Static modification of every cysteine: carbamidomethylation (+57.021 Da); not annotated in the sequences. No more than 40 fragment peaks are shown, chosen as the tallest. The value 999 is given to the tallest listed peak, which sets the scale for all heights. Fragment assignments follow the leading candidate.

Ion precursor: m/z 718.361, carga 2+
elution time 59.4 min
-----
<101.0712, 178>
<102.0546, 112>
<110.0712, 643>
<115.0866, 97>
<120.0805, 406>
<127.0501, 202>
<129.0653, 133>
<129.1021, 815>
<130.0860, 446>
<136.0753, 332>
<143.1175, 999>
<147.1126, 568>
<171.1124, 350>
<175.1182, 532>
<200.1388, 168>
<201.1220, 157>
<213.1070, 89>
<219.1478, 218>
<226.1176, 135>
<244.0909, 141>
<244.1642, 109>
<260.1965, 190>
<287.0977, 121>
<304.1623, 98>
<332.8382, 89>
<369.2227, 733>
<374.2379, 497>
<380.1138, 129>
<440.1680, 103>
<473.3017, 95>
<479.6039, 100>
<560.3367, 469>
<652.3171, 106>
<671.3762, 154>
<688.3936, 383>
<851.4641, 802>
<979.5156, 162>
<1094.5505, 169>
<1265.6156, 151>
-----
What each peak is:
  101.0712 Imm-Q
  129.1021 y1-18
  130.0860 y1-17
  136.0753 Imm-Y
  143.1175 a2
  147.1126 y1
  171.1124 b2
  200.1388 a3
  244.0909 int(DQ)
  260.1965 y2
  287.0977 int(GND)
  374.2379 y3
  473.3017 y4
  560.3367 y5
  671.3762 y6-17
  688.3936 y6
  851.4641 y7
  979.5156 y8
  1094.5505 y9
  1265.6156 y11
Proposed sequence: GIGNDQYQSVNIK, 0.99
Mods: none
Cleavages seen: 10 of 12
Taxon: Mytilus edulis

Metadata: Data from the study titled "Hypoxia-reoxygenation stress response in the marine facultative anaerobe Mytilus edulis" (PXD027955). The sample comes from Mytilus edulis. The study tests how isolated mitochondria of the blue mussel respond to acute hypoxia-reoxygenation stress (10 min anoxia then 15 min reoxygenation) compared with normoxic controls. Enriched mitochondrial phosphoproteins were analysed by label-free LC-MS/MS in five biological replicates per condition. Recorded for this sample: material: digestive gland mitochondria; extract: phosphoprotein enrichment; treatment: normoxic control. The protein sample was treated with trypsin for digestion. Instrument for these spectra: Q Exactive.